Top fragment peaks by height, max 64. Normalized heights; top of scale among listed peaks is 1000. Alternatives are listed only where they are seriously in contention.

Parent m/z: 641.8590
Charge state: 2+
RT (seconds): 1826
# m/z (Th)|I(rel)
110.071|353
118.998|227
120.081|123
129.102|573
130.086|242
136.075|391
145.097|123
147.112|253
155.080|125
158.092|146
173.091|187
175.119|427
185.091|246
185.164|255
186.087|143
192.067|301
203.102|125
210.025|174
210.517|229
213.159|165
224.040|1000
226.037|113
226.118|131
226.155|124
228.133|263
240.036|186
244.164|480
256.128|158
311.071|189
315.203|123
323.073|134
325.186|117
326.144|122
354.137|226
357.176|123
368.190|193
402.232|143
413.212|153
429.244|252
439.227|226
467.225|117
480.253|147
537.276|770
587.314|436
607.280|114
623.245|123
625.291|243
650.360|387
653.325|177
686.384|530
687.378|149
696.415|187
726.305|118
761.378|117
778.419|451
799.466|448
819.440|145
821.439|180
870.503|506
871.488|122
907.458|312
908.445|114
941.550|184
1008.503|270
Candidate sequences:
1. GGLNAAIVGQSAPK (99%)
Modifications: none
Formula: C55H95N17O18
Calculated monoisotopic mass: 1281.7041 Da
Error: -0.5 ppm
Matched intensity: 32%
Cleavages seen: 10 of 13
Precursor neutral mass: 1281.703 Da
Cleavage: one end was not made by the enzyme
Residues whose order the peaks leave open: G1-L3, G9-Q10
Matched peaks:
* 129.102 = y(1)-H2O
* 130.086 = y(1)-NH3
* 147.112 = y(1)
* 226.155 = y(2)-H2O
* 228.133 = b(3)
* 244.164 = y(2)
* 256.128 = internal-SAP
* 315.203 = y(3)
* 402.232 = y(4)
* 413.212 = b(5)
* 467.225 = b(6)-NH3
* 587.314 = y(6)
* 686.384 = y(7)
* 696.415 = b(8)
* 799.466 = y(8)
* 870.503 = y(9)
* 941.550 = y(10)

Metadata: Enzyme used for proteolysis: trypsin. The data come from Q Exactive HF.